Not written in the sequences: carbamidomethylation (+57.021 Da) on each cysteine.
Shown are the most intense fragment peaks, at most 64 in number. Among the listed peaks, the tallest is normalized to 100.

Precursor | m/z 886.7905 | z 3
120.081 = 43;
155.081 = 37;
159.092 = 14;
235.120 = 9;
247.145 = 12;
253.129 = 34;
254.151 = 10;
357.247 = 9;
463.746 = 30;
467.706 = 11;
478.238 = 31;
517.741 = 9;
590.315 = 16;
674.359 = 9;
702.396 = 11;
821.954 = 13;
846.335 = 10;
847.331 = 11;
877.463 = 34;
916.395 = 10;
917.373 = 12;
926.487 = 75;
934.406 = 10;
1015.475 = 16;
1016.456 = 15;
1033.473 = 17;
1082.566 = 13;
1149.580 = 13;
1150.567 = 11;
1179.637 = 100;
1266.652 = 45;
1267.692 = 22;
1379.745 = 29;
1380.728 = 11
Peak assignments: 1179.637 (y11) | 926.487 (y8) | 1266.652 (y12) | 120.081 (imm(F)) | 155.081 (int. PG) | 253.129 (y2) | 478.238 (y4) | 463.746 (y8^2) | 1379.745 (y13) | 1033.473 (b9) | 1015.475 (b9-H2O) | 590.315 (y11^2) | 1016.456 (b9-NH3) | 159.092 (imm(W)) | 1082.566 (y10) | 247.145 (int. VF) | 917.373 (b8-NH3) | 916.395 (b8-H2O) | 846.335 (b7-NH3) | 254.151 (int. PGV) | 934.406 (b8) | 235.120 (y2-H2O) | 674.359 (int. PLTHPQ)
Peptide: QADWSQFAVFVLSPGVPLTHPQPH
Confidence: fairly confident, 90%
Modified residues: none; Organism: Brucella abortus; Termini: one end was not made by the enzyme; Order taken from the database: Q1-A8, F10-V11, G15-V16, P17-H20, P21-Q22, P23-H24

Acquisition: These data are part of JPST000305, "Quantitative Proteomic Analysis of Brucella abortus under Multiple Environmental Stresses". The sample under study is from Brucella abortus. The sample: strain: 104-M; material: cells. Enzyme used for proteolysis: trypsin. Run on Q Exactive.